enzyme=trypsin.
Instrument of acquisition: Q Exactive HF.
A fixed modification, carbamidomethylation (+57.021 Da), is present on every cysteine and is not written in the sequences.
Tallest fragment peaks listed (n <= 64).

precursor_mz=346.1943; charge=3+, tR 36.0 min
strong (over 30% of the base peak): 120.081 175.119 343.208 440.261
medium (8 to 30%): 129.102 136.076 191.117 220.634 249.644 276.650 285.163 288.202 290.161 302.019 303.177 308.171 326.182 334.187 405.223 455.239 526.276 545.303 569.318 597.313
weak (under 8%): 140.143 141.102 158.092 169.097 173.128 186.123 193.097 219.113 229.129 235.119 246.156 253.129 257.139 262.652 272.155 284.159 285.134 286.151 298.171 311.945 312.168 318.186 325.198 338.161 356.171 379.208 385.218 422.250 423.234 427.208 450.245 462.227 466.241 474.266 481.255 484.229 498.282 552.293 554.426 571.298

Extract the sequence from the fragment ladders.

For precursor m/z 346.1943 and charge 3+: neutral mass 1035.561 Da.

Reading from the C-terminal end, the y series starts at water plus a proton (19.018):
y1 175.119: +156.101 = R
y2 246.156: +71.037 = A
y3 343.208: +97.052 = P
y4 440.261: +97.053 = P
From the final y ion to the full peptide (MH+): 596.31 = a stretch of undetermined residues

b series, N-terminal residue first, counted from a proton (1.007):
b ion 308.171: +307.164 = a stretch of undetermined residues
b ion 455.239: +147.068 = F
b ion 526.276: +71.037 = A
b ion 597.313: +71.037 = A

Combined: [307.164 Da]FAAPPAR. These steps give only the mass of each gap.

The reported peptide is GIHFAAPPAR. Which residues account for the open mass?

Gap 307.164 -> GIH (307.164)
Whole peptide: calculated 1035.561 Da, measured 1035.561.

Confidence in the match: confident, 99%
Fragment assignments: 120.081 = F immonium, 141.102 = internal AP-CO, 158.092 = y1-NH3, 169.097 = internal AP, 175.119 = y1, 191.117 = internal FA-CO, 219.113 = internal FA, 220.634 = y4(2+), 229.129 = y2-NH3, 246.156 = y2, 257.139 = internal HF-CO, 285.134 = internal HF, 290.161 = b3-H2O, 308.171 = b3, 325.198 = y3-H2O, 326.182 = y3-NH3, 343.208 = y3, 356.171 = internal HFA, 422.250 = y4-H2O, 423.234 = y4-NH3, 427.208 = internal HFAA, 440.261 = y4, 455.239 = b4, 498.282 = a5, 526.276 = b5, 569.318 = a6, 597.313 = b6